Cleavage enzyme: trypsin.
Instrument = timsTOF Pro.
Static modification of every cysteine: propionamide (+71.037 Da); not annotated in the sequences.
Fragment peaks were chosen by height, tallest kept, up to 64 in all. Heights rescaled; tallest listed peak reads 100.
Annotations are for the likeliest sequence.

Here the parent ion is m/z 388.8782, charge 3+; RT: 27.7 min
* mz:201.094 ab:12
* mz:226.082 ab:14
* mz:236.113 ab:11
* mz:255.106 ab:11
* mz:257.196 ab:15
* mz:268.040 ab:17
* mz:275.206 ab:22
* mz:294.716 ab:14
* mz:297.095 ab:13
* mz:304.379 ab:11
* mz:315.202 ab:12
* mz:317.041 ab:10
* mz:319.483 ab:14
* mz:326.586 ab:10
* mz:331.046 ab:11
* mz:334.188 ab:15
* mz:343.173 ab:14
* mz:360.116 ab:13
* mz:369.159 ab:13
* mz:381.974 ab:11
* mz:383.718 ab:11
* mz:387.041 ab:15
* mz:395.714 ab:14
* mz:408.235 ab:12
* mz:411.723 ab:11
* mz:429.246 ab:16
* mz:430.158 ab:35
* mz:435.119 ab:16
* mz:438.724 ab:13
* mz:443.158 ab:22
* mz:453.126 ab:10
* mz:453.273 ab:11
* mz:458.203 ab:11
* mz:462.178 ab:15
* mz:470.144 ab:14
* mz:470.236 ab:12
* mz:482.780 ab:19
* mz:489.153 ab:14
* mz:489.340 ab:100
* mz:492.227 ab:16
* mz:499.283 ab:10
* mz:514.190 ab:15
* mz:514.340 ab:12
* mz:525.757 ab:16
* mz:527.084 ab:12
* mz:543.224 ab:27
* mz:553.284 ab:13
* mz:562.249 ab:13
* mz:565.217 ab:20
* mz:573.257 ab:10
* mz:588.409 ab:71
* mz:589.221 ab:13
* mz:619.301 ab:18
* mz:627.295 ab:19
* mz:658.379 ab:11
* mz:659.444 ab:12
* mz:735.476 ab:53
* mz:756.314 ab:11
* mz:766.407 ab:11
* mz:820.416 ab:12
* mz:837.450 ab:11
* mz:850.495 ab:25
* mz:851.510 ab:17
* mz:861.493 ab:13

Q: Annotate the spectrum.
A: {"y2": 275.206, "y4": 489.340, "y5": 588.409, "y6": 735.476, "y7": 850.495, "y8^2": 482.780, "b4": 430.158, "y2-18": 257.196}

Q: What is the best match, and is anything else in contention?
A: AENDFVTLKK, probability 0.99

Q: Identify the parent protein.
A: Keratin, type II cytoskeletal 2 epidermal (KRT2, P35908), residues 278 to 287.